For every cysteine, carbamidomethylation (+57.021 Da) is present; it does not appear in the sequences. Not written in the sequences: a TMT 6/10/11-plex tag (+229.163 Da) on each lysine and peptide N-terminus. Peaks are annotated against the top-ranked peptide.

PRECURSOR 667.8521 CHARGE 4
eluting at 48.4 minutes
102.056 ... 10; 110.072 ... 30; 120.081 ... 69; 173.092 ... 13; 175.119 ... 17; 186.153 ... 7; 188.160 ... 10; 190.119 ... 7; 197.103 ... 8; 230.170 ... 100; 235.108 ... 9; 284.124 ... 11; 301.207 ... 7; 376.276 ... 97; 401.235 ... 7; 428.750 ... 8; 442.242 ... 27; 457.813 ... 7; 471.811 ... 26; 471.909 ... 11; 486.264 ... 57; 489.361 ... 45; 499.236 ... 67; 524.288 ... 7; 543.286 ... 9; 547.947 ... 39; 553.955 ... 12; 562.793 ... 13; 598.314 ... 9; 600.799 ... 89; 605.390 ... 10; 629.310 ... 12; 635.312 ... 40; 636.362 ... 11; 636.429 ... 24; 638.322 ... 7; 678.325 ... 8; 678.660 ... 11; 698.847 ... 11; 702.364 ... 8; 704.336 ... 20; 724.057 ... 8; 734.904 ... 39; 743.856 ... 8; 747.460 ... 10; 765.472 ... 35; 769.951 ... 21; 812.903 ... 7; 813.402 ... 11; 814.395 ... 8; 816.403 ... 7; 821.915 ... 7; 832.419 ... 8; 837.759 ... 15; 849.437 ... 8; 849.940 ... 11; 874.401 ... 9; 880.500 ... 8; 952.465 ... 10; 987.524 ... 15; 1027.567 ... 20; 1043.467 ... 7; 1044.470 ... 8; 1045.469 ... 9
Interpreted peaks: 376.276 [y1]; 489.361 [y2]; 636.429 [y3]; 765.472 [y4]; 880.500 [y5]; 1027.567 [y6]; 734.904 [y10++]; 849.437 [y12++]; 486.264 [b5++]; 543.286 [b6++]; 600.799 [b7++]; 629.310 [b8++]; 471.909 [b9+++]; 547.947 [b11+++]; 952.465 [b13++]; 635.312 [b13+++]; 678.325 [b14+++]; 747.460 [y4-H2O]; 562.793 [y7-H2O++]; 499.236 [b3-H2O]; 428.750 [b4-H2O++]; 698.847 [b9-NH3++]; 812.903 [b11-NH3++]; 442.242 [int(DGRI)]; 102.056 [E immonium]; 120.081 [F immonium]; 230.170 [cleaved tag]; 678.660 [b14+++ isotope]; 813.402 [b11-NH3++ isotope]; 849.940 [y12++ isotope]
Call: DGDKN[Ammonia-loss]NDGRIDFDEFLK (0.65)
Measured neutral mass: 2667.379 Da

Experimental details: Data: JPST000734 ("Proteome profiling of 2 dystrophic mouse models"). Species: Mus musculus. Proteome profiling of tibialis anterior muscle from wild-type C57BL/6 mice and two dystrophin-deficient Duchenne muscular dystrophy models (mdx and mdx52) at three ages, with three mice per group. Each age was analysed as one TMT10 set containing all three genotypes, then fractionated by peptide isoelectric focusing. Sample details: strain: C57BL/6 background; material: tibialis anterior muscle; health: mixed: healthy and Duchenne muscular dystrophy models; time: 16 weeks of age; multiplexed genotypes: wild type, mdx, mdx52 (3 mice each); fraction: IEF fraction 29. The peptides come from proteins digested with trypsin. Spectra from Q Exactive, fragmentation method HCD.